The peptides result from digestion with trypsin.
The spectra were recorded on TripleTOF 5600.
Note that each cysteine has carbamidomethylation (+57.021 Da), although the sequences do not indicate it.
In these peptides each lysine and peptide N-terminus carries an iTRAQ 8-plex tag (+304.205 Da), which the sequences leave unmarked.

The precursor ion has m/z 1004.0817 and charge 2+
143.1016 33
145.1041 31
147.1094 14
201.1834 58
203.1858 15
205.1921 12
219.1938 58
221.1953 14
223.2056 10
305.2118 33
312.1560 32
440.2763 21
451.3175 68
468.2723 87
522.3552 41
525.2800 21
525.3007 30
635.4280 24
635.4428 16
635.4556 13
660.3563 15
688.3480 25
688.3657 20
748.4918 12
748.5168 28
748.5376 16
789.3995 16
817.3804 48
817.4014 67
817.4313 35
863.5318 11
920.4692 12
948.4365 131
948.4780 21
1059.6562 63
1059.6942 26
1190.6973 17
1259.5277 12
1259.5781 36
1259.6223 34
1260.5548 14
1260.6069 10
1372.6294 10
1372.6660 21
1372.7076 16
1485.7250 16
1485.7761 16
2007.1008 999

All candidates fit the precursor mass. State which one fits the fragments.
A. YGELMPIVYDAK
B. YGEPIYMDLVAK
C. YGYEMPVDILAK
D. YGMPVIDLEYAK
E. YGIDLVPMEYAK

Choose C, YGYEMPVDILAK. Tally of matched b and y ions: 5 for A, 5 for B, 14 for C, 5 for D and 5 for E.

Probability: 99%
Ions assigned:
- whole tag, 305.2118
- PVD internal, 312.1560
- a1, 440.2763
- y1, 451.3175
- b1, 468.2723
- y2, 522.3552
- b2, 525.3007
- y3, 635.4428
- a3, 660.3563
- b3, 688.3657
- y4, 748.5168
- a4, 789.3995
- b4, 817.4014
- b5, 948.4365
- y7, 1059.6562
- y8, 1190.6973
- b8, 1259.5781
- b9, 1372.6660
- b10, 1485.7761
- p, 2007.1008